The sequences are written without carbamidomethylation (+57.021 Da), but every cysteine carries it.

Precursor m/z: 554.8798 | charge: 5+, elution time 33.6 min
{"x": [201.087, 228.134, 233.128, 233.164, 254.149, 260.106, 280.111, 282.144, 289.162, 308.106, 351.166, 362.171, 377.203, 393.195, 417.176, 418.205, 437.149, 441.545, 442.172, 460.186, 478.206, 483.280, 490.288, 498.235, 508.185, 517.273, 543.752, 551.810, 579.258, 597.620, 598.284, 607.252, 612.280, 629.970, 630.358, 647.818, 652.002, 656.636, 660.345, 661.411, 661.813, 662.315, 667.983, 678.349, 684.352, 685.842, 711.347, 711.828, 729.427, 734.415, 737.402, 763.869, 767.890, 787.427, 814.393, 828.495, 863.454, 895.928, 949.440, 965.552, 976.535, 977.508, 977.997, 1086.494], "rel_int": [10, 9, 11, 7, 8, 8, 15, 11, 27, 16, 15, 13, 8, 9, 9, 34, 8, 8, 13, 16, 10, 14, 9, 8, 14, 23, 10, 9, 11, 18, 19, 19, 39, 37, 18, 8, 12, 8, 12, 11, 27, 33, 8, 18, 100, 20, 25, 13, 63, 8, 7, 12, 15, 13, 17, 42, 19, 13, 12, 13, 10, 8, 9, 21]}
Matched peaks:
289.162	y3
418.205	y4
517.273	y5
630.358	y6
729.427	y7
828.495	y8
965.552	y9
483.280	y9^2
551.810	y10^2
787.427	y14^2
977.508	y18^2
652.002	y18^3
684.352	y19^3
201.087	b2
460.186	b4
607.252	b5
282.144	b3-H2O
442.172	b4-H2O
579.258	a5
260.106	int. VC
280.111	int. CF-CO
308.106	int. CF
478.206	int. PGEGH
Proposed peptides:
1. EAVCFIPGEGHTLQEHHVVLVEGGR (near certain)
Modified residues: only the fixed ones | Molecular formula: C121H188N36O37S | Mass error: -1.1 ppm | Intensity explained: 46% | Bond coverage: 14 of 24 | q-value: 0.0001 | Protein's organism: Mus musculus | Measured neutral mass: 2769.363 Da | Order not shown by the fragments: E1-A2, V3-C4, G8-H11, T12-E15, G23-R25

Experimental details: Biological source: Mus musculus. Sample details: strain: B16F10; material: cells; genotype: stable expression of TurboID-MFN2; extract: streptavidin pull-down of biotinylated proteins. The protease used was trypsin. Spectra from Q Exactive, fragmentation method HCD.